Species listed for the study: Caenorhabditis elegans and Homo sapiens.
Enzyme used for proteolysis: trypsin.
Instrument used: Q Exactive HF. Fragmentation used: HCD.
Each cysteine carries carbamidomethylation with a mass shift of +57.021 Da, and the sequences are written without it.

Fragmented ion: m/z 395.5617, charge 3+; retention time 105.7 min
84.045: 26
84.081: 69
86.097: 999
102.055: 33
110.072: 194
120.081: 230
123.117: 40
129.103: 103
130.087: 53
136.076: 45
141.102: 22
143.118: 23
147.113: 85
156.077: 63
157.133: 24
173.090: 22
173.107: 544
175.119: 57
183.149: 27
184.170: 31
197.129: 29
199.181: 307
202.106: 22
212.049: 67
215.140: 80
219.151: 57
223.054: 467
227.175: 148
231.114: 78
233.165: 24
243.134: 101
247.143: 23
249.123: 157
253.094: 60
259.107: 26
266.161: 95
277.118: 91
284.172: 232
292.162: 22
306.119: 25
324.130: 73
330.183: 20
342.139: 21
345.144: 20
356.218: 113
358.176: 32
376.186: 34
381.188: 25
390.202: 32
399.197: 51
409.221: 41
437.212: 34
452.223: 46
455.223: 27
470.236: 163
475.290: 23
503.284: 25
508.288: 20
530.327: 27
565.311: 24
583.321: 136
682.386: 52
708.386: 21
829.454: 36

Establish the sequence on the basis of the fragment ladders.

The 3+ precursor ion, m/z 395.5617, has neutral mass 1183.663 Da.

y ladder, starting at 19.018 for water plus a proton, read from the C-terminus:
y1 147.113: +128.095 = K
y2 284.172: +137.059 = H
y3 399.197: +115.025 = D
y4 470.236: +71.039 = A
y5 583.321: +113.085 = L/I
y6 682.386: +99.065 = V
y7 829.454: +147.068 = F
The whole peptide (MH+) lies 355.22 above the last y ion, matching residues not identified by this step

Here is the b series, read from the N-terminus and starting from a proton (1.007):
b2 227.175: +226.168 = perhaps L/I + L/I
b3 356.218: +129.043 = E
b4 503.284: +147.066 = F

Putting the steps together: <226.168>EFVLADHK. This is not a full sequence. L = Leu or Ile.

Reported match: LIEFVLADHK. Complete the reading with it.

The gap of 226.168 is LI, calculated 226.168.
The whole peptide comes to 1183.660 Da, against 1183.663 measured.

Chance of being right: 99%
Fragment assignments: 86.097 [Imm-L/I]; 199.181 [a2]; 284.172 [y2]; 120.081 [Imm-F]; 110.072 [Imm-H]; 470.236 [y4]; 249.123 [internal EF-CO]; 227.175 [b2]; 583.321 [y5]; 356.218 [b3]; 129.103 [y1-H2O]; 243.134 [internal IE]; 266.161 [y2-H2O]; 277.118 [internal EF]; 147.113 [y1]; 215.140 [internal IE-CO]; 324.130 [internal ADH]; 84.081 [Imm-K-NH3]; 253.094 [internal DH]; 219.151 [internal FV-CO]; 130.087 [y1-NH3]; 682.386 [y6]; 399.197 [y3]; 452.223 [y4-H2O]; 829.454 [y7]; 437.212 [internal LADH]; 376.186 [internal EFV]; 102.055 [Imm-E]; 390.202 [internal IEF]; 358.176 [internal EFV-H2O]; 259.107 [internal EF-H2O]; 84.045 [Imm-E-H2O]; 381.188 [y3-H2O]; 503.284 [b4]; 565.311 [y5-H2O]; 247.143 [internal FV]; 475.290 [a4]; 292.162 [y5^2]